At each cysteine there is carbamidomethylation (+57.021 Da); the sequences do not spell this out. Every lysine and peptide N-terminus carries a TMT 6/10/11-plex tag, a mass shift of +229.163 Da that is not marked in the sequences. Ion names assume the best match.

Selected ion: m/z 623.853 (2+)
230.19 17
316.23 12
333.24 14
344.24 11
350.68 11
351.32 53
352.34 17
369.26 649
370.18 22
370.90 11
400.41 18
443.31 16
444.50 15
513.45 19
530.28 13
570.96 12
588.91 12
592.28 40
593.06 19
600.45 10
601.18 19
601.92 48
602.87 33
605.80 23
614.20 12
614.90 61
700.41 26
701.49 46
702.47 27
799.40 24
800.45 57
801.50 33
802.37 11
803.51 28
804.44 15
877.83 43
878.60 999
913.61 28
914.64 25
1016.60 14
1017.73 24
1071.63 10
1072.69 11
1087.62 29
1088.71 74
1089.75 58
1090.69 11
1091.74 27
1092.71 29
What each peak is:
351.32,y3-H2O+
352.34,y3-H2O+ isotope
369.26,y3+
370.18,y3+ isotope
614.90,precursor-H2O++
878.60,b6+
Peptide call: AVISYDPPR
P(correct): 0.80
Measured neutral mass: 1245.691 Da

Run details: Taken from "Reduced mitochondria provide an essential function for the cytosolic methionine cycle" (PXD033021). This one is from Paratrimastix pyriformis. Sample details: material: cells; tmt channels: differential centrifugation subcellular fractions (LOPIT). Digestion of the proteins employed trypsin. Spectra were acquired by CID fragmentation; the instrument was Orbitrap Fusion. Fragment m/z values are accurate only to about 0.5.